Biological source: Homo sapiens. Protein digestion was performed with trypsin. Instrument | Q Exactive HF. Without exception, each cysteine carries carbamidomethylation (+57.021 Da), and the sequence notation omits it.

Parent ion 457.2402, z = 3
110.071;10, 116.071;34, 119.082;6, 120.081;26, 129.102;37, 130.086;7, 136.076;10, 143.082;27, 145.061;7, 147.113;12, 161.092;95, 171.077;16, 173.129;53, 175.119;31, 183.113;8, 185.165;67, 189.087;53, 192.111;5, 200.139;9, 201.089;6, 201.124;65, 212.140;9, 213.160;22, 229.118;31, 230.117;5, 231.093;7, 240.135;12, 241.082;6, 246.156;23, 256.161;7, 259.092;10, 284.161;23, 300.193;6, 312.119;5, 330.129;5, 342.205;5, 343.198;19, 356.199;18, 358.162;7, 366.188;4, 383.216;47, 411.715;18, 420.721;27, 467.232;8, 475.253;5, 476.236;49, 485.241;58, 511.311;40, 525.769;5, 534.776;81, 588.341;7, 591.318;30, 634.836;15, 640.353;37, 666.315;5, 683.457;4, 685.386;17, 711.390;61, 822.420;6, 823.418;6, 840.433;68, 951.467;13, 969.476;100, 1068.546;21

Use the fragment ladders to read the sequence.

The precursor has m/z 457.2402 and charge 3+, which gives a neutral mass of 1368.699 Da.

The y series is read from the C-terminus and starts from water plus a proton (19.018):
y1 175.119: +156.101 = R
y2 246.156: +71.037 = A
y3 383.216: +137.060 = H
y4 511.311: +128.095 = K
y5 640.353: +129.042 = E
y6 711.390: +71.037 = A
y7 840.433: +129.043 = E
y8 969.476: +129.043 = E
y9 1068.546: +99.070 = V
From the last y ion up to MH+: 301.16 = a gap, not read here

These steps get as far as <gap 301.16>VEEAEKHAR, leaving the gaps open.

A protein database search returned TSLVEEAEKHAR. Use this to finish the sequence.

Gap 301.16 -> TSL (301.164)
The peptide's calculated mass is 1368.700 Da.

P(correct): 99%
Peak identities: 110.07 is immonium H; 161.09 is a2; 171.08 is b2-H2O; 173.13 is int(SL-CO); 175.12 is y1; 183.11 is int(SL-H2O); 185.17 is int(LV-CO); 189.09 is b2; 192.11 is y3^2; 201.09 is int(EA); 201.12 is int(SL); 213.16 is int(LV); 229.12 is int(VE); 241.08 is int(EE-H2O); 246.16 is y2; 256.16 is y4^2; 259.09 is int(EE); 284.16 is b3-H2O; 300.19 is int(SLV); 312.12 is int(EEA-H2O); 330.13 is int(EEA); 342.21 is int(LVE); 356.20 is y6^2; 358.16 is int(VEE); 366.19 is y3-NH3; 383.22 is y3; 411.72 is y7-H2O^2; 420.72 is y7^2; 476.24 is y8-H2O^2; 485.24 is y8^2; 511.31 is y4; 525.77 is y9-H2O^2; 534.78 is y9^2; 591.32 is y10^2; 634.84 is y11^2; 640.35 is y5; 711.39 is y6; 822.42 is y7-H2O; 840.43 is y7; 951.47 is y8-H2O; 969.48 is y8; 1068.55 is y9